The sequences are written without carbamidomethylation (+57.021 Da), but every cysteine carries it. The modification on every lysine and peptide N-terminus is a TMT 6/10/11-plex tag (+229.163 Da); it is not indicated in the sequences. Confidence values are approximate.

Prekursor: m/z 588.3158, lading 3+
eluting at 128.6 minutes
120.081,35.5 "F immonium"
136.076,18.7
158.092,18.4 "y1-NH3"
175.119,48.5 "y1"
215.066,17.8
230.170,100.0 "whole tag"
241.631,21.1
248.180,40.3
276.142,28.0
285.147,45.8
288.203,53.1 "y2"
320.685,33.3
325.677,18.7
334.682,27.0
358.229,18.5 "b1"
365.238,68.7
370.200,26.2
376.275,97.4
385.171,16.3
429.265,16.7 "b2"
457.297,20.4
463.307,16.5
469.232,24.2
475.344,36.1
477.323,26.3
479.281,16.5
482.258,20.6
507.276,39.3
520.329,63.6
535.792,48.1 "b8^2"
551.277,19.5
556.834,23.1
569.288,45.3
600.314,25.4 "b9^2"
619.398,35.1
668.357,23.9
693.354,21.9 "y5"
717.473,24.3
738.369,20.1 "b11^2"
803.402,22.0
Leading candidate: QALREAGDEFELR [99%]
PTMs: only the fixed ones; Molecular formula: C73[13C]4H124N21[15N]O25; Precursor error: +2.4 ppm; Explained intensity: 31%; Organism: Homo sapiens

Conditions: The biological material was derived from Homo sapiens. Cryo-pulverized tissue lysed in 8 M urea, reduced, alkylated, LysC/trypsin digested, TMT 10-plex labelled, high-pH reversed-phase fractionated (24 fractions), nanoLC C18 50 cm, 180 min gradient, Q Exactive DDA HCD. Conditions of this sample: material: lung tissue; clinical group: never-smoker lung adenocarcinoma without EGFR or ALK alteration; extract: tryptic peptides, high-pH reversed-phase fraction, global proteome; fraction: 18. Digestion was done with trypsin. Spectra were acquired by HCD fragmentation; the instrument was Q Exactive.